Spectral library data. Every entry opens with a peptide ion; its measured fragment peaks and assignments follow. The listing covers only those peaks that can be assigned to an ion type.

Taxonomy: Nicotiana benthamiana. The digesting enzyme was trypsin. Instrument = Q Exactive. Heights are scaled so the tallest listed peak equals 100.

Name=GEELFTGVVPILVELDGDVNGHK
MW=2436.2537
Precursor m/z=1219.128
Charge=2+
m/z|Abund|Ion
120.081|12|immonium F
159.076|12|a2
183.149|7|internal-PI-28
187.071|38|b2
211.144|9|internal-PI
243.133|9|internal-EL
249.122|8|internal-FT
258.144|11|internal-TGV
259.092|6|internal-EE
316.113|49|b3
324.227|11|internal-PIL
341.192|10|y3
401.203|8|a4
405.212|11|internal-FTGV
423.296|8|internal-VPIL
429.198|25|b4
455.234|12|y4
548.271|11|a5
552.336|6|internal-PILVE
554.302|13|y5
576.269|8|b5
659.304|7|b6-18
677.311|9|b6
716.325|8|b7-18
726.352|31|y7
734.333|10|b7
805.409|11|a8
815.393|29|b8-18
833.404|25|b8
841.374|8|y8
842.371|9|y8 13C
914.460|14|b9-18
932.473|13|b9
954.461|9|y9
955.460|9|y9 13C
1083.507|16|y10
1182.573|13|y11
1295.659|12|y12
1487.790|7|y14-18
1488.773|18|y14-17
1505.795|87|y14
1506.791|100|y14 13C
1604.866|23|y15
1605.859|28|y15 13C
1760.962|12|y17
1861.993|7|y18
1862.989|9|y18 13C
END
ID confidence: 90%

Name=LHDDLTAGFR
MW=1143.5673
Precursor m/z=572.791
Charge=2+
m/z|Abund|Ion
110.071|71|immonium H
120.081|22|immonium F
158.092|7|y1-17
173.092|3|internal-TA
175.119|29|y1
187.144|7|internal-LT-28
197.129|5|internal-LT-18
201.123|8|internal-DL-28
215.139|8|internal-LT
223.155|26|a2
229.117|4|internal-DL
251.150|71|b2
253.093|20|internal-HD
362.179|4|y3-17
366.177|9|b3
368.120|7|internal-HDD
379.207|5|y3
433.220|3|y4-17
450.247|8|y4
481.203|8|b4
507.245|5|y9-18(2+)
516.248|82|y9(2+)
551.293|15|y5
563.782|3|parent-18(2+)
664.377|29|y6
779.404|35|y7
876.422|5|y8-18
894.431|100|y8
1031.486|4|y9
END
ID confidence: 99%

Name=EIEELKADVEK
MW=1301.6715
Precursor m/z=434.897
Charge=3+
m/z|Abund|Ion
102.055|32|a1
129.102|100|y1-18
130.086|28|y1-17
147.113|38|y1
215.139|24|a2
225.123|8|b2-18
258.145|12|y2-18
276.154|10|y2
286.142|5|internal-ADV
336.683|4|y6-17(2+)
345.196|7|y6(2+)
375.223|10|y3
401.738|7|y7(2+)
428.251|4|internal-LKAD
457.253|14|y8-18(2+)
490.252|6|y4
521.774|22|y9-18(2+)
530.779|7|y9(2+)
543.278|8|y5-18
561.288|27|y5
689.382|13|y6
802.463|4|y7
END
ID confidence: 99%

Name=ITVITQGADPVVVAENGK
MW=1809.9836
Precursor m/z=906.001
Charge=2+
m/z|Abund|Ion
101.071|9|immonium Q
102.055|12|immonium E
129.102|40|y1-18
130.086|13|y1-17
147.113|17|y1
185.165|14|internal-VI-28
187.144|14|a2
197.128|44|b2-18
201.123|14|internal-TV
213.087|8|internal-DP
213.160|11|internal-VI
215.139|31|b2
230.113|11|internal-TQ
284.123|9|internal-ADP
296.197|100|b3-18
314.207|33|b3
318.177|15|y3
447.216|10|y4
518.258|39|y5
617.326|24|y6
716.397|17|y7
912.516|53|y9
1027.543|16|y10
1098.575|10|y11
1155.604|36|y12
1266.636|17|y13-17
1384.701|27|y14
END
ID confidence: 99%

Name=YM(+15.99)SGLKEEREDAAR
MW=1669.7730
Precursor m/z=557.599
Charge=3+
m/z|Abund|Ion
102.055|8|immonium E
112.087|4|immonium R-17
136.076|74|immonium Y
158.093|6|y1-17
175.119|28|y1
247.108|11|b2-64
311.105|8|b2
317.193|15|y3
423.706|19|y7(2+)
454.231|10|y12(3+)
488.227|7|y8(2+)
503.245|9|y13(3+)
536.265|40|parent-64(3+)
551.597|6|parent-18(3+)
552.274|13|y9(2+)
637.327|24|y11(2+)
680.843|100|y12(2+)
722.364|26|y13-64(2+)
754.361|12|y13(2+)
END
ID confidence: 99%